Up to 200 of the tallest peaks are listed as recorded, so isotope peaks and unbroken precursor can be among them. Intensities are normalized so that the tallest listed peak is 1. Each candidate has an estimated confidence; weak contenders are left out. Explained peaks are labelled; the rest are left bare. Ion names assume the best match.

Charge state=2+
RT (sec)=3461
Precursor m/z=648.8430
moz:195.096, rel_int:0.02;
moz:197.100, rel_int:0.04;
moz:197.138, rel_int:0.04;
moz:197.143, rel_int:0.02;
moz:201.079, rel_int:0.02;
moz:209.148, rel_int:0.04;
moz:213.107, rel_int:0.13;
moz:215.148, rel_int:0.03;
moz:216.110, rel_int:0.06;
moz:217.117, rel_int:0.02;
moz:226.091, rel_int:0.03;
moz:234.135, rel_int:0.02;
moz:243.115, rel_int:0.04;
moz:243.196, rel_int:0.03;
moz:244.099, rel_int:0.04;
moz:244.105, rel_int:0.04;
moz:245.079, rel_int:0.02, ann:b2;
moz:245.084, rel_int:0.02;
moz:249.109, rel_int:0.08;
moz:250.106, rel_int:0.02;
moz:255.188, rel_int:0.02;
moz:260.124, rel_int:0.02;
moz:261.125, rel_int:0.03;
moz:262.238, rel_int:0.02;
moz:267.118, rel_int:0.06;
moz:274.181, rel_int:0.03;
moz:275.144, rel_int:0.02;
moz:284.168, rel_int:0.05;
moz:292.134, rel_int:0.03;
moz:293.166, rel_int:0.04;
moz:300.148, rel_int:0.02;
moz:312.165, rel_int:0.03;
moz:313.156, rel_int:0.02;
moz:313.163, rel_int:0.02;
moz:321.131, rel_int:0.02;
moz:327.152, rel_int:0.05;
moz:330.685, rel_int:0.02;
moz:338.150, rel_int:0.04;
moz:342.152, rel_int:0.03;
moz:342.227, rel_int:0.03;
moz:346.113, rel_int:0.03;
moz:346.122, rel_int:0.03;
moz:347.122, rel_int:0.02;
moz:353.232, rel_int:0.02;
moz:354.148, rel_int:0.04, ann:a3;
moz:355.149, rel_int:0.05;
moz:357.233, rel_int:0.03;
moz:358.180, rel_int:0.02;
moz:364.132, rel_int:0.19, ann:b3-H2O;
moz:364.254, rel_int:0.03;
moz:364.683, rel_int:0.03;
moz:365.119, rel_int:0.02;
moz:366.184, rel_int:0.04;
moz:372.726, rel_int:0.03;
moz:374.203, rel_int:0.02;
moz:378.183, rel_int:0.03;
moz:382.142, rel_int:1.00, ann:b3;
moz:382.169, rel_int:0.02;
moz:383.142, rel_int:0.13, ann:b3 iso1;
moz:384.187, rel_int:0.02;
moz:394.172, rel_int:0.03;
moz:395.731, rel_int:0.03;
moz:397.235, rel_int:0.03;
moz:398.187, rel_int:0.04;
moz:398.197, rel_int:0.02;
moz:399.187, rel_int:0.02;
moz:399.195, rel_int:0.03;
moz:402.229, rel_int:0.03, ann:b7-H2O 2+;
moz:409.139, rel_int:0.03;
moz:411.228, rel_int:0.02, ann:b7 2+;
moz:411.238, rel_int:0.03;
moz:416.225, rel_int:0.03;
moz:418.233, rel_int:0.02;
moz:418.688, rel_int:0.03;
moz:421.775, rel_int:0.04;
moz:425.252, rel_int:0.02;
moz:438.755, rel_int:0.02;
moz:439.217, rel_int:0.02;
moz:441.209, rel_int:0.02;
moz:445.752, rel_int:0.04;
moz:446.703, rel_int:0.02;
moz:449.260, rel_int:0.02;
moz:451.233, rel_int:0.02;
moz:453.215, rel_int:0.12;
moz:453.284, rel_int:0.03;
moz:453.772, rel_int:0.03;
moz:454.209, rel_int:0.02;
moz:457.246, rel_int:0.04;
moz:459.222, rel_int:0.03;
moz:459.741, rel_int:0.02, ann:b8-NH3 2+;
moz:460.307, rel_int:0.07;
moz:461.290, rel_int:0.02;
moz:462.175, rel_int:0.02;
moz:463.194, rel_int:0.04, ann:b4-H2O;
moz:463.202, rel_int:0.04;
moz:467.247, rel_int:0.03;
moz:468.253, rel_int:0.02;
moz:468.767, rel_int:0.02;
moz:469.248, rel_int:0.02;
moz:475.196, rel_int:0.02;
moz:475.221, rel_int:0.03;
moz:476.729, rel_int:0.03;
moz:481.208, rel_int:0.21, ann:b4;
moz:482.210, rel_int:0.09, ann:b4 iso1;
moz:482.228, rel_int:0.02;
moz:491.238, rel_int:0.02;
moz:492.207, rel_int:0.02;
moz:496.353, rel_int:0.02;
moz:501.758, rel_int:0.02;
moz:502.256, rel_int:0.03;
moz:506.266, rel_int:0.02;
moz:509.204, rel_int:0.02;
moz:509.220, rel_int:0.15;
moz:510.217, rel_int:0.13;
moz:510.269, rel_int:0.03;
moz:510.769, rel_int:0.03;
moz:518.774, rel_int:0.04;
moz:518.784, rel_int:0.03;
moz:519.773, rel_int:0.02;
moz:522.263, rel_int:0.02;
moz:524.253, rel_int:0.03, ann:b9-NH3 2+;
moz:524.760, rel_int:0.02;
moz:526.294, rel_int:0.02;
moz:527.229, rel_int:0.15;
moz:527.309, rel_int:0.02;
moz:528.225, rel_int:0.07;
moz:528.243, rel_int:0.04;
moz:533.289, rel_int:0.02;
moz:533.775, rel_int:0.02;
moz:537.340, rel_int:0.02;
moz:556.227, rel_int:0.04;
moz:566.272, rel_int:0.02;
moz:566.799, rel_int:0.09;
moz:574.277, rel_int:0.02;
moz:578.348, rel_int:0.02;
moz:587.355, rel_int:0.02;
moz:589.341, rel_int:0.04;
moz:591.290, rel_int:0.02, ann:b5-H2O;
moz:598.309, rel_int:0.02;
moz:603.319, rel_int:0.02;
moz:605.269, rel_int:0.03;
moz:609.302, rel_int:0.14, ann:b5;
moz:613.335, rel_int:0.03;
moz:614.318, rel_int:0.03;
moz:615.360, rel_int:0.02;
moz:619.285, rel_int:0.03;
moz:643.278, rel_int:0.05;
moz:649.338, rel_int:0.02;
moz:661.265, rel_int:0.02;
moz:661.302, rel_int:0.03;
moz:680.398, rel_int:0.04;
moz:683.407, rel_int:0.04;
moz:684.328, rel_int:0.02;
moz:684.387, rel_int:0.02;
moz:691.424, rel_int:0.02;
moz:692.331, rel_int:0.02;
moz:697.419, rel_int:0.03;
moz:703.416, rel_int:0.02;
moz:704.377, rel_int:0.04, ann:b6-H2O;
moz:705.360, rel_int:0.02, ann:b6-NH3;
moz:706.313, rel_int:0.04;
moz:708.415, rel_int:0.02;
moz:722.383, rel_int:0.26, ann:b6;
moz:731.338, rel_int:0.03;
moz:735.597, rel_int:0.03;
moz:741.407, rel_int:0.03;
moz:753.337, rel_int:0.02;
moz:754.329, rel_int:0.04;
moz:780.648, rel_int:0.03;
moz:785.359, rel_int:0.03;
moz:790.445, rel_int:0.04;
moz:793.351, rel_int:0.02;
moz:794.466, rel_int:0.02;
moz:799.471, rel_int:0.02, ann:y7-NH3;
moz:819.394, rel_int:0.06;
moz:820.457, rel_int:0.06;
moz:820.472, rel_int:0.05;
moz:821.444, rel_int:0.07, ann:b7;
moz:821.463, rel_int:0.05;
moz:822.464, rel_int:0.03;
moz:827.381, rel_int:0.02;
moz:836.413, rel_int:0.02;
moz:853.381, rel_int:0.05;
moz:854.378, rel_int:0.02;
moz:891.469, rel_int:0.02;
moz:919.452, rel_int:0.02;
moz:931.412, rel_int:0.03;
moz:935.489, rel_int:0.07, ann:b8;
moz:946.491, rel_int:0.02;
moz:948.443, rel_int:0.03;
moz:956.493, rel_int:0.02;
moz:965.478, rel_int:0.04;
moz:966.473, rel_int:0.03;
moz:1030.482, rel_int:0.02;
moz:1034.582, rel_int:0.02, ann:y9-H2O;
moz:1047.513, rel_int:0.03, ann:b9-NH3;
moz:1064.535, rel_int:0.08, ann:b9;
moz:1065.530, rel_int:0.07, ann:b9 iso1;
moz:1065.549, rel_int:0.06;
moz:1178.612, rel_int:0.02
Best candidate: DEHVKLVNELT (prob. 99%)
PTMs: none
Molecular formula: C56H93N15O20
Theoretical neutral mass: 1295.6721 Da
Cleavages seen: 8 of 10
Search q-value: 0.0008
Observed mass: 1295.671 Da
Order taken from the database: D1-E2, L10-T11

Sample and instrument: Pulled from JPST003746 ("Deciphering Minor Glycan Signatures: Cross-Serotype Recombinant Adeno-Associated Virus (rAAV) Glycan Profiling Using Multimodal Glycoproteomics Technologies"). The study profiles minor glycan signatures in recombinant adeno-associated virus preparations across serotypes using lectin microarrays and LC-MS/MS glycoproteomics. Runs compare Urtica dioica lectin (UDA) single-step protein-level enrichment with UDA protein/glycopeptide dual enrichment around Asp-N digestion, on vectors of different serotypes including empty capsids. Sample conditions: organism: adeno-associated virus (recombinant vector); strain: AAV serotype 5; material: purified recombinant AAV vector preparation. Digested with Asp-N. Measured on timsTOF fleX MALDI-2.